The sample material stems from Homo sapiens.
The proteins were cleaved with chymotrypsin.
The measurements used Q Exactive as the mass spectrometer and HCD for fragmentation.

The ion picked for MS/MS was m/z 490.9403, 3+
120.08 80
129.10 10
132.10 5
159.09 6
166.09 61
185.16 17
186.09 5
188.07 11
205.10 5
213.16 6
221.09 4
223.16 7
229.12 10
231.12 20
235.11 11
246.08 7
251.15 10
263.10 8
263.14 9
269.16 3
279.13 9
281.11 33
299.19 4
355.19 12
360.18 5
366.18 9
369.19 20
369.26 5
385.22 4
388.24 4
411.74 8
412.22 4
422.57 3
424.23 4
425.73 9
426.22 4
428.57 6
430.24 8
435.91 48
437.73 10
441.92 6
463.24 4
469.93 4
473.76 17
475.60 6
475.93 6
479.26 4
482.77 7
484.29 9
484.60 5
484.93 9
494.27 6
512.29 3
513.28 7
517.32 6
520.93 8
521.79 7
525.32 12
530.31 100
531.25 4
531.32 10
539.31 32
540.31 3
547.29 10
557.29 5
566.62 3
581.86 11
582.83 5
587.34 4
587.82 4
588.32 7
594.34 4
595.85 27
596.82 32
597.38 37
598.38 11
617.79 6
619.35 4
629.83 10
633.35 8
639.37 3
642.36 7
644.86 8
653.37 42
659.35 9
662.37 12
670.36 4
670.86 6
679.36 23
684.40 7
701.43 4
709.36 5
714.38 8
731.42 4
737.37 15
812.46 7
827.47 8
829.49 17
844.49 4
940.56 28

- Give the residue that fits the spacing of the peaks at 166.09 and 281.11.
  The step is 115.02; aspartate (D) has residue mass 115.03 and matches it.

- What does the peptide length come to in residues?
  Peptide length = 12 residues.

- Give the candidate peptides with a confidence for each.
  IVRLDSQKHIDF [0.99]

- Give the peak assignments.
  immonium F (120.08), y1 (166.09), a2 (185.16), b2 (213.16), int HI-CO (223.16), int LD (229.12), int HI (251.15), y2-H2O (263.10), y2 (281.11), b5^2 (299.19), int HID (366.18), b3 (369.26), int RLD (385.22), y7^2 (437.73), int VRLD (484.29), parent-H2O^3 (484.93), int KHID (494.27), b9-H2O^2 (530.31), b9^2 (539.31), b10-NH3^2 (587.34), b10^2 (595.85), y10^2 (629.83), b11-NH3^2 (644.86), b11^2 (653.37), y5 (659.35), y11-H2O^2 (670.36), y11-NH3^2 (670.86), y11^2 (679.36), b6 (684.40), b7 (812.46), b8 (940.56)

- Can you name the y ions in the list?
  y1, y2, y5, y7, y10 and y11.

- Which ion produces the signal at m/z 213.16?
  m/z 213.16 corresponds to b2, i.e. the first 2 residues (IV), charge 1+.